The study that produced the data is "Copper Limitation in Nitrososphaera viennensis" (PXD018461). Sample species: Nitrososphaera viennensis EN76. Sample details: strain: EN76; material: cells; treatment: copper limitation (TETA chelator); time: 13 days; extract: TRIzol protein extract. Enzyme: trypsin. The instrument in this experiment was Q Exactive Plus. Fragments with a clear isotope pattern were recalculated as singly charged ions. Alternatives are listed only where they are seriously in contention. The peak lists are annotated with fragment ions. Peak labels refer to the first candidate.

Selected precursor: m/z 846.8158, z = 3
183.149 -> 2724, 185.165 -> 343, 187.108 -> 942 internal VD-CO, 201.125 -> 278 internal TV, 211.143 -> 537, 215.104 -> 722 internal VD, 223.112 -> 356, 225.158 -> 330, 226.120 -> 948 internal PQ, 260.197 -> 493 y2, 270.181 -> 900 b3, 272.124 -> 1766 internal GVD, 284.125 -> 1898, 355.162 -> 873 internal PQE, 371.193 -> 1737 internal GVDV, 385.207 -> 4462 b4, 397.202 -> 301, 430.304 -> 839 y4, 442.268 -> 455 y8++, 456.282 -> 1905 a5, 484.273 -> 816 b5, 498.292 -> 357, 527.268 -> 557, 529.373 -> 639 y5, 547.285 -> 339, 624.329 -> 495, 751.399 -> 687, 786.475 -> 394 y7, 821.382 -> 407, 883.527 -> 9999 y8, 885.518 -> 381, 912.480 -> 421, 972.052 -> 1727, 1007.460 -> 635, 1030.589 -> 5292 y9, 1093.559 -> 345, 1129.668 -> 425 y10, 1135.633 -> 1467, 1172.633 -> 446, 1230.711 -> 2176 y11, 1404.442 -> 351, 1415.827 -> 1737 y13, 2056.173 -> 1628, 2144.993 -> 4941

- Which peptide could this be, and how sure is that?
  LGVDVIFEHIGKTVFPQEVGLLK
Confidence in the match: very high

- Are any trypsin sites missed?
  1 skipped, after K12.